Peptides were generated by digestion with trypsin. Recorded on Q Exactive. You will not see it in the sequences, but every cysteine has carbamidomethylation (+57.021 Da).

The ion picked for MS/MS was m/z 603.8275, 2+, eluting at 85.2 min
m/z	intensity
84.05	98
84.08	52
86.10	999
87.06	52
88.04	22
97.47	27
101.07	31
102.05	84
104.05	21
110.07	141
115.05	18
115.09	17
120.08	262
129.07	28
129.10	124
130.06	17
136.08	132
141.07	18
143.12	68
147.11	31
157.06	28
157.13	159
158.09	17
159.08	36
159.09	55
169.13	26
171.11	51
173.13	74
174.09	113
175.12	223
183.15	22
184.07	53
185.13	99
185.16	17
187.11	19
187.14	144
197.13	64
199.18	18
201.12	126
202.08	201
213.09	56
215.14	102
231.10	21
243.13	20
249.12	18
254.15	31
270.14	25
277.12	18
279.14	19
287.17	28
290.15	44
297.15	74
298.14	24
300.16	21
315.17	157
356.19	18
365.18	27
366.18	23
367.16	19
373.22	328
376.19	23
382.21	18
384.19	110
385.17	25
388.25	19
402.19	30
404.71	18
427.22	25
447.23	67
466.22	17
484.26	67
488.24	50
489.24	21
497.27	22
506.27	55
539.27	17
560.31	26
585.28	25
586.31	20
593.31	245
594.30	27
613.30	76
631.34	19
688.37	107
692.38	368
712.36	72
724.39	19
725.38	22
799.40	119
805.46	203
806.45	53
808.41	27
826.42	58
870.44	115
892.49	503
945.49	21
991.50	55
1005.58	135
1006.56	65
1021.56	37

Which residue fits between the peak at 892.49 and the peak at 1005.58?
The distance between the peaks is 113.09, which fits the residue mass of leucine or isoleucine (L/I), 113.08.

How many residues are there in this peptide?
The peptide is 11 residues long.

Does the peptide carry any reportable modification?
No modifications to list.

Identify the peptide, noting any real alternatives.
1) NSLSIVSSMLR | 0.99

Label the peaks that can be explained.
imm. L/I = 86.10; a1 = 87.06; imm. M = 104.05; y1-NH3 = 158.09; int SL-CO = 173.13; a2 = 174.09; y1 = 175.12; b2-H2O = 184.07; int VS = 187.11; int SL = 201.12; b2 = 202.08; a3 = 287.17; b3-NH3 = 298.14; b3 = 315.17; b4-H2O = 384.19; b4-NH3 = 385.17; b4 = 402.19; b5-H2O = 497.27; y4 = 506.27; y5 = 593.31; y6 = 692.38; y7 = 805.46; y8 = 892.49; y9 = 1005.58

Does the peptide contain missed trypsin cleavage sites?
Zero missed sites.

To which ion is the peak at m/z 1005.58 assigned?
The ion observed at m/z 1005.58 is y9. It represents the last 9 residues (LSIVSSMLR), charge 1+.